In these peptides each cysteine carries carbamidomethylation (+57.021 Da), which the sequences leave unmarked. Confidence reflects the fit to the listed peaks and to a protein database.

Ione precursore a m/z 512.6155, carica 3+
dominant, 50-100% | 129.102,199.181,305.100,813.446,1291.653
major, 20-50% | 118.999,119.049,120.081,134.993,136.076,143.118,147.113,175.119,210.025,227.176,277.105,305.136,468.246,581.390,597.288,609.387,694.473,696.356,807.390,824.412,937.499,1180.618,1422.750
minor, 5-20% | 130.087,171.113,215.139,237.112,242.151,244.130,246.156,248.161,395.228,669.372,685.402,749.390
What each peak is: 147.11 = y1, 248.16 = y2, 395.23 = y3, 597.29 = y5, 696.36 = y6, 824.41 = y7, 937.50 = y8, 1180.62 = y10, 1422.75 = y12, 227.18 = b2, 129.10 = y1-18, 130.09 = y1-17, 807.39 = y7-17, 1291.65 = y11-18, 199.18 = a2, 242.15 = int. LQ, 244.13 = int. DK, 120.08 = imm F
Candidates, best first:
1) ILEDKLQVSDFTK (firm, 99%)
Modified residues: none
Elemental formula: C69H114N16O23
Calculated monoisotopic mass: 1534.8243 Da
Matched intensity: 55%
Protein match: U3 small nucleolar RNA-associated protein 20 (UTP20, P35194)
Protein positions: 2416-2428
Species: Saccharomyces cerevisiae
Stretches of unproven order: D4-K5, S9-D10

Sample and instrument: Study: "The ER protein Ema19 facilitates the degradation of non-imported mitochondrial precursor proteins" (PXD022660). Species in the dataset: Chlamydomonas reinhardtii and Saccharomyces cerevisiae. The sample: material: cell lysate; medium: full medium with 2% glucose; extract: GFP-Trap co-immunoprecipitation, on-bead tryptic digest. Proteins were proteolysed with trypsin. The mass spectrometer was Q Exactive HF. These are deconvoluted peaks, so an ion of higher charge, the precursor included, can appear at its 1+ m/z.